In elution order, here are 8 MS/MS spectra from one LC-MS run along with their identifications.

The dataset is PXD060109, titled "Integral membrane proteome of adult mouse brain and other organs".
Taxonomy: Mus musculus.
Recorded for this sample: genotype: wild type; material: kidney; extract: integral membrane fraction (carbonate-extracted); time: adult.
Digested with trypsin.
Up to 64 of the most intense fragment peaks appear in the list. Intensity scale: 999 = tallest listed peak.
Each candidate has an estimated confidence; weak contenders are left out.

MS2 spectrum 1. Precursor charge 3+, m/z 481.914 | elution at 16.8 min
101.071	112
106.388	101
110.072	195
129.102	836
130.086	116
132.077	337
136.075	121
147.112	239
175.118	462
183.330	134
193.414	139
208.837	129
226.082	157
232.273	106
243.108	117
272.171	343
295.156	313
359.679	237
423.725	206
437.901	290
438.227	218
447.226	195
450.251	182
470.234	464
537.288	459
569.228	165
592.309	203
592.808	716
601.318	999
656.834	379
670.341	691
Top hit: NQQNIKEERER
How sure: near certain, 99%
PTMs: none; Theoretical neutral mass: 1442.7226 Da; Bond coverage: 6 of 10; Precursor neutral mass: 1442.720 Da
Marked peaks:
Q immonium 101.071
y1 175.118
b2-NH3 226.082
b2 243.108
y4++ 295.156
y5++ 359.679
y6++ 423.725
y8++ 537.288
y9-H2O++ 592.309
y9-NH3++ 592.808
y9++ 601.318
y10-NH3++ 656.834

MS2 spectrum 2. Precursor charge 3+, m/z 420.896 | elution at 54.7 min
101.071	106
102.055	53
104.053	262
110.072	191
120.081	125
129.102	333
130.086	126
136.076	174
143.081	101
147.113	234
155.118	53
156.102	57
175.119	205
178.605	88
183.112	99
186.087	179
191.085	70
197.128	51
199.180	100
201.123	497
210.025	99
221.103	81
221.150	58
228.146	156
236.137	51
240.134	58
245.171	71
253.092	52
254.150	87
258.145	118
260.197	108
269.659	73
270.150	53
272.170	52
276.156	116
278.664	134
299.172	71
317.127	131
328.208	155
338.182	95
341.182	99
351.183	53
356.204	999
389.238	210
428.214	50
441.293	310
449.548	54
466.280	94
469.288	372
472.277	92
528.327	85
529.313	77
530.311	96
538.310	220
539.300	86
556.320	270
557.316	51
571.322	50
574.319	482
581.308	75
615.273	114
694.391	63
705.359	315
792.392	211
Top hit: RAQISMGQLEK
How sure: near certain, 99%
PTMs: none; Theoretical neutral mass: 1259.6656 Da; Bond coverage: 8 of 10; Precursor neutral mass: 1259.666 Da
Marked peaks:
Q immonium 101.071
E immonium 102.055
M immonium 104.053
y1-H2O 129.102
y1-NH3 130.086
y1 147.113
b3++ 178.605
internal IS-H2O 183.112
internal GQ 186.087
internal IS 201.123
b2 228.146
y2-H2O 258.145
b5-H2O++ 269.659
b5-NH3++ 270.150
y2 276.156
b5++ 278.664
internal GQL 299.172
internal MGQ 317.127
a3 328.208
b3 356.204
y3 389.238
b8-NH3++ 428.214
a4 441.293
b4 469.288
a5 528.327
b5-H2O 538.310
b5 556.320
y5 574.319
y6 705.359
y7 792.392

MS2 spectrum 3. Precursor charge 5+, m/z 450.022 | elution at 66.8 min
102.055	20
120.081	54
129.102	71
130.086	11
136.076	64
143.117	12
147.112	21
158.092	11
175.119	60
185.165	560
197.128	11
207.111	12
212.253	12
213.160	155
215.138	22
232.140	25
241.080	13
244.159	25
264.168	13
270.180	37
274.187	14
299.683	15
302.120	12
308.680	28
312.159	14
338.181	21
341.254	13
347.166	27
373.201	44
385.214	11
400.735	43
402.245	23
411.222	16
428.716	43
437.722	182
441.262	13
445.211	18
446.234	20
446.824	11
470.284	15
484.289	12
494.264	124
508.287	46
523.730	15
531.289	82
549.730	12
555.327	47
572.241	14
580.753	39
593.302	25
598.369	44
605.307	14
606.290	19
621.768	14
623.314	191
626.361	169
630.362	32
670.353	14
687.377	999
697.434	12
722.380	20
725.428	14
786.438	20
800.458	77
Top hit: SSEHKNAYENVLEEEGRVR
How sure: near certain, 99%
PTMs: none; Theoretical neutral mass: 2245.0723 Da; Bond coverage: 9 of 18; Precursor neutral mass: 2245.074 Da
Marked peaks:
E immonium 102.055
Y immonium 136.076
y1-NH3 158.092
y1 175.119
y4++ 244.159
y2 274.187
y5++ 308.680
y6++ 373.201
y7-H2O++ 428.716
y7++ 437.722
y4-NH3 470.284
y8++ 494.264
b9++ 523.730
b10-NH3++ 572.241
b10++ 580.753
b11-NH3++ 621.768

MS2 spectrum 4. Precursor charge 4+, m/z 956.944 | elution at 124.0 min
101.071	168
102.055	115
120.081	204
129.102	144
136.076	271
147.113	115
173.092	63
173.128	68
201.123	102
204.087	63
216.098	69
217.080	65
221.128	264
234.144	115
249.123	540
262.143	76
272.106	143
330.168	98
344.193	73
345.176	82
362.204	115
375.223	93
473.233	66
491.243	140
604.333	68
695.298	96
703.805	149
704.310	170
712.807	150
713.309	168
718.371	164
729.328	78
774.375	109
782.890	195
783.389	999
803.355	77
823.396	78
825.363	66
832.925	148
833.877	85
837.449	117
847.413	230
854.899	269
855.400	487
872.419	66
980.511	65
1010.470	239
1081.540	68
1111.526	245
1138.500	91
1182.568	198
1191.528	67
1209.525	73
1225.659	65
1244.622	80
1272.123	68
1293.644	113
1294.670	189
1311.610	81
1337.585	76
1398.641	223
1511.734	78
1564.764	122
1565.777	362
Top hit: EASFEKESTEAQSLEFVEGSQISEATYENLEQSK
How sure: near certain, 99%
PTMs: none; Theoretical neutral mass: 3823.7436 Da; Bond coverage: 18 of 33; Precursor neutral mass: 3823.747 Da
Marked peaks:
Q immonium 101.071
a1 102.055
F immonium 120.081
y1-H2O 129.102
Y immonium 136.076
y1 147.113
a2 173.092
internal SL-CO 173.128
internal SL 201.123
internal QS 216.098
internal ES 217.080
y2 234.144
internal SLE 330.168
y3-H2O 344.193
y3-NH3 345.176
y3 362.204
y4-H2O 473.233
y4 491.243
y5 604.333
b13-H2O++ 703.805
b13-NH3++ 704.310
b13++ 712.807
b13++ isotope 713.309
y6 718.371
b7-H2O 803.355
b15-NH3++ 825.363
b15++ 833.877
y7 847.413
y15-H2O++ 854.899
y15-NH3++ 855.400
y8 1010.470
y9 1111.526
b10 1138.500
y10 1182.568
b11-H2O 1191.528
b11 1209.525
y11 1311.610
b12 1337.585
y12 1398.641
y13 1511.734

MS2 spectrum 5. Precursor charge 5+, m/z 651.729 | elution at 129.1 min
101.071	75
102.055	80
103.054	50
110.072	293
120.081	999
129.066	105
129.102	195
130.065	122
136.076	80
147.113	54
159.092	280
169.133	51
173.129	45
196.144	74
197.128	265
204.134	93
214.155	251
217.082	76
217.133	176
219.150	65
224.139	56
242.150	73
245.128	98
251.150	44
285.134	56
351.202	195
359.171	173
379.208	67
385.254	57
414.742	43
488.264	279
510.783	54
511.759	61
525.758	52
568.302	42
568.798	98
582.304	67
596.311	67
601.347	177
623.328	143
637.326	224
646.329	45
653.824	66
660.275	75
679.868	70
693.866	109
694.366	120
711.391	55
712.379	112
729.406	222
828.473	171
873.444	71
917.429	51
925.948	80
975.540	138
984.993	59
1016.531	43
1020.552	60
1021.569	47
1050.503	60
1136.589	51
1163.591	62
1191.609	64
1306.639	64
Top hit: QIFGQTTIHQHIPFNWDSEFVQLHFGK
How sure: near certain, 99%
PTMs: none; Theoretical neutral mass: 3253.6098 Da; Bond coverage: 13 of 26; Precursor neutral mass: 3253.609 Da
Marked peaks:
a1 101.071
E immonium 102.055
H immonium 110.072
F immonium 120.081
y1-H2O 129.102
y1 147.113
W immonium 159.092
y2 204.134
a2 214.155
internal SE 217.082
internal PF-CO 217.133
b2-H2O 224.139
b2 242.150
internal PF 245.128
internal IH 251.150
internal HF 285.134
y3 351.202
internal PFN 359.171
internal IHQ 379.208
y7++ 414.742
y4 488.264
b10-H2O++ 568.798
y10++ 596.311
y5 601.347
b11-H2O++ 637.326
b11++ 646.329
y11++ 653.824
internal PFNWD 660.275
b12-H2O++ 693.866
b12-NH3++ 694.366
y6-NH3 712.379
y6 729.406
y7 828.473
b15-NH3++ 873.444
y15-NH3++ 917.429
y15++ 925.948
y8 975.540
b10-H2O 1136.589
y10 1191.609
y11 1306.639

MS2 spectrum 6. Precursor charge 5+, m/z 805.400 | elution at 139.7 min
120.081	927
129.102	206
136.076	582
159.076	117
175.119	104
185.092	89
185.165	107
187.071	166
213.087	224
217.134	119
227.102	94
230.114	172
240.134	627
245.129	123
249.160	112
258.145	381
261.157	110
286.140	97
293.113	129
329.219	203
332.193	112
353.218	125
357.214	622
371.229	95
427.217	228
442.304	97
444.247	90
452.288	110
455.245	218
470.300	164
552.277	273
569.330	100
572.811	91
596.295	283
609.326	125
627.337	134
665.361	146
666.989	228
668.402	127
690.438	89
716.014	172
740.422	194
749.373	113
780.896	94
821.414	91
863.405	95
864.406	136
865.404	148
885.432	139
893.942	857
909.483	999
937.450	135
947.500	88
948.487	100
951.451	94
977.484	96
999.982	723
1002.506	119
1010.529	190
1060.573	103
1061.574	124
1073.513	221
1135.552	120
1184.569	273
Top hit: GTVVIPTLDSLLFDNYEFPDPETFKPEHFLNENGK
How sure: very likely, 90%
PTMs: none; Theoretical neutral mass: 4021.9626 Da; Bond coverage: 12 of 34; Precursor neutral mass: 4021.964 Da
Marked peaks:
F immonium 120.081
y1-H2O 129.102
Y immonium 136.076
b2 159.076
internal PD-CO 185.092
internal PD 213.087
internal FP-CO 217.134
internal PE 227.102
b3-H2O 240.134
internal FP 245.129
b3 258.145
internal YE 293.113
a4 329.219
b4 357.214
internal PTLD 427.217
a5 442.304
b5-H2O 452.288
b5 470.300
y15+++ 596.295
internal PTLDSL 627.337
y17+++ 666.989
b7 668.402
y18+++ 716.014
y13++ 780.896
y7 821.414
y15-NH3++ 885.432
y15++ 893.942
y16++ 951.451
y17++ 999.982
y18++ 1073.513
y10 1184.569

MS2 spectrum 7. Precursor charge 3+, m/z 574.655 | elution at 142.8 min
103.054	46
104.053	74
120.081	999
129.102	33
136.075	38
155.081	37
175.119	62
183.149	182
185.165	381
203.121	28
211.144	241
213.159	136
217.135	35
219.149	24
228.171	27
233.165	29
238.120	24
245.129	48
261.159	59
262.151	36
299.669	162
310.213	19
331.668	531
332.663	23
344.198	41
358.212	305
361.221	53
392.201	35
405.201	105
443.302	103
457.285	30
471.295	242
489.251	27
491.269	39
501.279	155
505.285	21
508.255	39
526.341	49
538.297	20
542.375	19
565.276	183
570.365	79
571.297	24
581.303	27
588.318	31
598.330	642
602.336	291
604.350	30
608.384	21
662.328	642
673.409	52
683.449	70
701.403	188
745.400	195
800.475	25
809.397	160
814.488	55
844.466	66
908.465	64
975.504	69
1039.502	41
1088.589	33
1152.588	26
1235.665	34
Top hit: VLPLFLMVFPGM(ox)VSR
How sure: near certain, 99%
PTMs: oxidation on M12; Theoretical neutral mass: 1720.9408 Da; Bond coverage: 12 of 14; Precursor neutral mass: 1720.943 Da
Marked peaks:
M immonium 104.053
F immonium 120.081
internal PG 155.081
y1 175.119
internal LP-CO 183.149
a2 185.165
internal LP 211.144
b2 213.159
internal LM-CO 217.135
internal LF-CO 233.165
internal LM 245.129
internal LF 261.159
y2 262.151
y6-CH4SO++ 299.669
b3 310.213
y6++ 331.668
internal LMV 344.198
internal PLF 358.212
y3 361.221
internal FLM 392.201
y7++ 405.201
internal LPLF 471.295
internal FLMV 491.269
y5-CH4SO 501.279
internal LFLM 505.285
y4 508.255
y5 565.276
b5 570.365
y6-CH4SO 598.330
internal PLFLM 602.336
y6 662.328
b6 683.449
internal PLFLMV 701.403
y7-CH4SO 745.400
y7 809.397
b7 814.488
y8-CH4SO 844.466
y8 908.465
y9-CH4SO 975.504
y9 1039.502
y10-CH4SO 1088.589
y10 1152.588
y11-CH4SO 1235.665

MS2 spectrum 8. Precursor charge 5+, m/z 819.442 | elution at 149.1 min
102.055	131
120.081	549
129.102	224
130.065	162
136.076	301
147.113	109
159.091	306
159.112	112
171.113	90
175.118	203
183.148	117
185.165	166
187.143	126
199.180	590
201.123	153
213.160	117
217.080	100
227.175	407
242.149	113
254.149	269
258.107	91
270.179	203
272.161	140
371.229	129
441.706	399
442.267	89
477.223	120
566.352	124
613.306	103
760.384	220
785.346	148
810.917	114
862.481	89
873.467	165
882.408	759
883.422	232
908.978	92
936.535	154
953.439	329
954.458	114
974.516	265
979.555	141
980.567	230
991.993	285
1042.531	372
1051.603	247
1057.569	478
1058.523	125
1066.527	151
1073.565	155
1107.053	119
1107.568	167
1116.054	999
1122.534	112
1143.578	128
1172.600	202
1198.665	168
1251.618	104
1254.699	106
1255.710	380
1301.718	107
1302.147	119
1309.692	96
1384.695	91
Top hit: ASLVAPLLLELAGEITDTGDPIVRPLWWIAPGDETAHR
How sure: very likely, 90%
PTMs: none; Theoretical neutral mass: 4092.1684 Da; Bond coverage: 13 of 37; Precursor neutral mass: 4092.174 Da
Marked peaks:
E immonium 102.055
W immonium 159.091
y1 175.118
internal LAG 242.149
b3-H2O 254.149
internal AGE 258.107
b3 272.161
b4 371.229
y8++ 441.706
b5 442.267
y9++ 477.223
internal PLLLE 566.352
y5 613.306
y7 785.346
y8 882.408
y9 953.439
y18++ 1057.569
y10 1066.527
y20++ 1143.578
y22++ 1251.618
y23++ 1302.147